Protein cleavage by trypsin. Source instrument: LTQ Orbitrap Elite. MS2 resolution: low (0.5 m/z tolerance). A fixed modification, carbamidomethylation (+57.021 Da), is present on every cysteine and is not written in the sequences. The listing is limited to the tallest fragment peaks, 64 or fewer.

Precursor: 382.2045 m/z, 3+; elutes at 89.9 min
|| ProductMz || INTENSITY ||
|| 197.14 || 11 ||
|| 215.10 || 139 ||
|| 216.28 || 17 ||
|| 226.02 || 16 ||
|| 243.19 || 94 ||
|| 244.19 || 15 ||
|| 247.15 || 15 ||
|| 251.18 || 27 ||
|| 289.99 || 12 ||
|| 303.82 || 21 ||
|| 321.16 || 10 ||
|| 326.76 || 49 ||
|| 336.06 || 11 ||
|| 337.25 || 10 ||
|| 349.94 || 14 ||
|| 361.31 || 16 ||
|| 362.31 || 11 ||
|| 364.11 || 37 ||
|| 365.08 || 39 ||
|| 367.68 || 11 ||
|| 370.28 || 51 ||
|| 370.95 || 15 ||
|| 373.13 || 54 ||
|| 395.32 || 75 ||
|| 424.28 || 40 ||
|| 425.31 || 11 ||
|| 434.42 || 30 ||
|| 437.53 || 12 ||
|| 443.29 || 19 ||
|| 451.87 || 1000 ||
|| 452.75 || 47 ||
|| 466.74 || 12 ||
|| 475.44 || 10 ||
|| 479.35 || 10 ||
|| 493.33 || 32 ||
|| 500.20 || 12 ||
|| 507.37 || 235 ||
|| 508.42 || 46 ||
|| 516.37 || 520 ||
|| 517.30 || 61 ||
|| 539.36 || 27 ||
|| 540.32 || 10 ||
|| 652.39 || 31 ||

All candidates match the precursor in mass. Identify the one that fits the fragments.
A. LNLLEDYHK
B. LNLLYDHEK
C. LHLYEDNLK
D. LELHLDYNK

D.

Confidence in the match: 0.99
Peak identities: 424.28 -> y3+; 539.36 -> y4+; 652.39 -> y5+; 326.76 -> y5++; 395.32 -> y6++; 451.87 -> y7++; 516.37 -> y8++; 243.19 -> b2+; 493.33 -> b4+; 303.82 -> b5++; 507.37 -> y8-H2O++; 215.10 -> a2+; 425.31 -> y3+ isotope; 540.32 -> y4+ isotope